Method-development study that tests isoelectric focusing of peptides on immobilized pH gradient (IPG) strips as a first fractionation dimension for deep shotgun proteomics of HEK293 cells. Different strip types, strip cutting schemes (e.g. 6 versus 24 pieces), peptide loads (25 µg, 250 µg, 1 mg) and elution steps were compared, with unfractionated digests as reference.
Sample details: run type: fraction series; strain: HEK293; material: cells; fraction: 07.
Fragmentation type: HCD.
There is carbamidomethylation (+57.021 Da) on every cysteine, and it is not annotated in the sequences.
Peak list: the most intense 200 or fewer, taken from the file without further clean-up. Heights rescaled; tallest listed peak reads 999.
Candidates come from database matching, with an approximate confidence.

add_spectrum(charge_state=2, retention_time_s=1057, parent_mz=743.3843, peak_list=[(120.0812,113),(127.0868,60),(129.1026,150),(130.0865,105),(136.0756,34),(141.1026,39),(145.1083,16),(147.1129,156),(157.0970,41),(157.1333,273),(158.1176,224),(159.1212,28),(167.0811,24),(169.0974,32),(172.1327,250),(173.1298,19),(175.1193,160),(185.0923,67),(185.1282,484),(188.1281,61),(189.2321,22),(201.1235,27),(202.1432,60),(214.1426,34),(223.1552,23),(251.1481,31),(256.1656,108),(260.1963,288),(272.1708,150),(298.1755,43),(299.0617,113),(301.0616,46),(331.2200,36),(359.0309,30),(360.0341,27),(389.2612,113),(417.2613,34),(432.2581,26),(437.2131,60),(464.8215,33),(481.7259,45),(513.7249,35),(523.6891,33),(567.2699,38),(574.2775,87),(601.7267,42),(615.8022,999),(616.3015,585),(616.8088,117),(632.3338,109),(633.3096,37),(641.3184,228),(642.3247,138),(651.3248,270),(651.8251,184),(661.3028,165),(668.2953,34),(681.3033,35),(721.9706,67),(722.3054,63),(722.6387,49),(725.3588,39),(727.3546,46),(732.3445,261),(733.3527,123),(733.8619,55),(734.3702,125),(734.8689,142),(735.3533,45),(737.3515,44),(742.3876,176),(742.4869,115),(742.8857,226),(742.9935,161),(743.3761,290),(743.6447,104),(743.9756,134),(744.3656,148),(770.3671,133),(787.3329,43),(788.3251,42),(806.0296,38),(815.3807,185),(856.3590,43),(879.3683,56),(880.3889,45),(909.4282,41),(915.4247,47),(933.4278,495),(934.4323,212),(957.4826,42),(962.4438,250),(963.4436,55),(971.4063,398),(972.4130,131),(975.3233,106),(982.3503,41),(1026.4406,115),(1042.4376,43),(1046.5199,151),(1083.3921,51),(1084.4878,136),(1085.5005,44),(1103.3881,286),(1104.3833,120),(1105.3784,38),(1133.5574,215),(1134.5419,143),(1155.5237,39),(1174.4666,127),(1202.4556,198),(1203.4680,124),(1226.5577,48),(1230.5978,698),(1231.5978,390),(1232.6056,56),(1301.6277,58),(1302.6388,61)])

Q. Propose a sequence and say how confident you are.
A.
#1 ALAPSIYEHEDIK, 99%

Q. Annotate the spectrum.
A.
  129.10 y1-H2O
  130.09 y1-NH3
  136.08 immonium Y
  141.10 AP-CO internal
  147.11 y1
  157.10 PS-CO internal
  157.13 a2
  167.08 PS-H2O internal
  169.10 AP internal
  173.13 SI-CO internal
  185.09 PS internal
  185.13 b2
  201.12 SI internal
  256.17 b3
  260.20 y2
  298.18 PSI internal
  567.27 y9²⁺
  615.80 y10²⁺
  616.30 y10²⁺+i
  616.81 y10²⁺+2i
  641.32 y5
  642.32 y5+i
  651.32 y11²⁺
  651.83 y11²⁺+i
  734.37 precursor-H2O²⁺
  734.87 precursor-NH3²⁺
  743.38 precursor²⁺
  770.37 y6
  915.42 y7-H2O
  933.43 y7
  934.43 y7+i
  1046.52 y8
  1133.56 y9
  1226.56 b11
  1230.60 y10
  1231.60 y10+i
  1232.61 y10+2i
  1301.63 y11
  1302.64 y11+i

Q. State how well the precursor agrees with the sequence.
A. The theoretical value, m/z 743.3828, yields a relative error of +2.0 ppm.

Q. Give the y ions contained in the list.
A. y1, y2, y5, y6, y7, y8, y9, y10 and y11.

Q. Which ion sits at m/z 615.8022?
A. Assignment for m/z 615.8022: y10²⁺, i.e. the last 10 residues (PSIYEHEDIK), charge 2+.

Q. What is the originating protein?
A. DNA replication licensing factor MCM4 (MCM4, P33991), residues 465 to 477.